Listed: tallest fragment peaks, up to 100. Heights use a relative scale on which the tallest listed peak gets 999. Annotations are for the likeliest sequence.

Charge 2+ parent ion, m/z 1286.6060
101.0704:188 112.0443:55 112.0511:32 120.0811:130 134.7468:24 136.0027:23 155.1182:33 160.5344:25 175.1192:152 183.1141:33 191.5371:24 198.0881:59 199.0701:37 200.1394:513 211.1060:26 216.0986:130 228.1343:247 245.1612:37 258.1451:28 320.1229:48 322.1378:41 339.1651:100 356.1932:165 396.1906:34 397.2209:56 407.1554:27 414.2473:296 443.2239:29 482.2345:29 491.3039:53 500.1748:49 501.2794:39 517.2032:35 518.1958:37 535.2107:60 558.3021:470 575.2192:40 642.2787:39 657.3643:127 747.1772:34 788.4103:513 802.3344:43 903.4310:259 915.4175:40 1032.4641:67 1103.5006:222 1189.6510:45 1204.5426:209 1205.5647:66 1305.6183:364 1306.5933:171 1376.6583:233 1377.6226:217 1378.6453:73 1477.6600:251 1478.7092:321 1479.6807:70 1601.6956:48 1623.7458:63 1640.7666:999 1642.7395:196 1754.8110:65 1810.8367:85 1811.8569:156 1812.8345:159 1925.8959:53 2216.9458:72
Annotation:
175.1192  y1
414.2473  y4
501.2794  y5
558.3021  y6
657.3643  y7
788.4103  y8
903.4310  y9
1032.4641  y10
1103.5006  y11
1204.5426  y12
1305.6183  y13
1376.6583  y14
1640.7666  y16
1810.8367  y18
1925.8959  y19
228.1343  b2
356.1932  b3
443.2239  b4
397.2209  y4-NH3
1623.7458  y16-NH3
211.1060  b2-NH3
339.1651  b3-NH3
482.2345  b5-H2O
802.3344  b8-NH3
915.4175  b9-NH3
200.1394  a2
198.0881  int(QS-H2O)
216.0986  int(QS)
320.1229  int(GFD)
407.1554  int(SGFD)
101.0704  Imm-Q
120.0811  Imm-F
Shortlist:
- NIQSGFDGIYTATTAEDMVGSPAAR, 0.99
Chemical formula: C109H170N30O40S | Theoretical neutral mass: 2571.1911 Da | Precursor error: +2.5 ppm | Backbone bonds with an ion: 18 of 24 | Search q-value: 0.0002 | Source protein: Endo-1,4-beta-xylanase (TPE_0521, S5ZKA9) | Residues: 68-92 | Observed mass: 2571.197 Da

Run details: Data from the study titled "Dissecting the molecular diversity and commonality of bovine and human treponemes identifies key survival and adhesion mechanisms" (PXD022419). The sample: organism: Treponema pedis; material: cell pellet. Digested with trypsin. Run on Q Exactive.